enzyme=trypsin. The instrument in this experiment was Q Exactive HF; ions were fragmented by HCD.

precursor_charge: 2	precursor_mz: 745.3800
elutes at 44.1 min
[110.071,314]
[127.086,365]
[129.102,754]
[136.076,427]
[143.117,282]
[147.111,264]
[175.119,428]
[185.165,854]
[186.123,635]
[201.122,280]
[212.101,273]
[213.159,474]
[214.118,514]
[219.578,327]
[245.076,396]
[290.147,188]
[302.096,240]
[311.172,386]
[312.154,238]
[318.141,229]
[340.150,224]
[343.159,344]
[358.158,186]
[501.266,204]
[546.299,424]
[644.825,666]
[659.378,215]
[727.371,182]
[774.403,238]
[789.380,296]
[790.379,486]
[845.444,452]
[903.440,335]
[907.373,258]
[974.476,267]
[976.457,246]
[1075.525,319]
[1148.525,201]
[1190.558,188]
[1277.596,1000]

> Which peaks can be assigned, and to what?
175.119 y1 +R; 546.299 y5; 659.378 y6 +I; 774.403 y7 +D; 845.444 y8 +A; 974.476 y9 +E; 1075.525 y10 +T; 1190.558 y11 +D; 1277.596 y12 +S; 213.159 b2 +VI; 185.165 a2

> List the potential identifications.
  VISDTEADIGSNLR - 0.99

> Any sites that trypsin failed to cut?
Zero missed sites.

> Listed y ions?
y1, y5, y6, y7, y8, y9, y10, y11 and y12.

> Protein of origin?
Contactin-2 (CNTN2, Q02246), residues 332 to 345.